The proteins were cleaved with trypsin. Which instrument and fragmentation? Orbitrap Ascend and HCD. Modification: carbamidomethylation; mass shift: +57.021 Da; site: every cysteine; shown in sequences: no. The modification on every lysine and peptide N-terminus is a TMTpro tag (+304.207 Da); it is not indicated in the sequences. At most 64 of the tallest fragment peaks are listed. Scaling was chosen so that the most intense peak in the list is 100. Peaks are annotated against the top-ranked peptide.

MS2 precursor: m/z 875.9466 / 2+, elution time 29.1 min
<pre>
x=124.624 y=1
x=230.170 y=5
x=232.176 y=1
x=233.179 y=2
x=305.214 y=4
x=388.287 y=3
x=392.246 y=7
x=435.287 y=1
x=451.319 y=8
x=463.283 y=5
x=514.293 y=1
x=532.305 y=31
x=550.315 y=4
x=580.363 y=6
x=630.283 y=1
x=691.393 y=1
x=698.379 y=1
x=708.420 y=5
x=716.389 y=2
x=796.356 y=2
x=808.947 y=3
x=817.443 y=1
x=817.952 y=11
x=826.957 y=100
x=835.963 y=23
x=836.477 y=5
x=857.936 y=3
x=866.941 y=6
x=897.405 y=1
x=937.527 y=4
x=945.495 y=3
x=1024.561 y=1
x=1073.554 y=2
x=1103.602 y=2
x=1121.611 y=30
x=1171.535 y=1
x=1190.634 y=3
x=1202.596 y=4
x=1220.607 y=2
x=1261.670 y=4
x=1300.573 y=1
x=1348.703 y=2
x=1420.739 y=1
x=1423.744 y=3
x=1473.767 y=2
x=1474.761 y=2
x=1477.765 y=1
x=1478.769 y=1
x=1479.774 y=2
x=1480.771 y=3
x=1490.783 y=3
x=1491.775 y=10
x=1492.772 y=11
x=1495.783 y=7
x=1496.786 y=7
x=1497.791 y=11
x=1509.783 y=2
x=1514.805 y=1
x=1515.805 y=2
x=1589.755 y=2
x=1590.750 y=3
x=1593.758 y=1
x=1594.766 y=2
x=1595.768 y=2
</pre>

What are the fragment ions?
826.957: p-H3PO4++, 532.305: b3-H3PO4, 1121.611: y7, 451.319: y1, 392.246: b1, 866.941: p-H2O++, 580.363: y2, 836.477: y4, 463.283: b2, 708.420: y3, 937.527: y5, 305.214: cleaved tag, 1202.596: b9-H3PO4, 1261.670: y9-H3PO4, 1190.634: y8-H3PO4, 945.495: b7-H3PO4, 1103.602: y7-H2O, 1073.554: b8-H3PO4, 796.356: b5-H2O, 716.389: b5-H3PO4, 817.443: b6-H3PO4, 1300.573: b9, 1024.561: y6, 630.283: b3, 897.405: b6-H2O, 435.287: a2, 1171.535: b8, 691.393: y3-NH3

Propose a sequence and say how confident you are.
SAS(ph)PSTQQEK (prob. 0.99)

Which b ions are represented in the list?
b1, b2, b3, b8 and b9.

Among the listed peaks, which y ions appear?
y1, y2, y3, y4, y5, y6 and y7.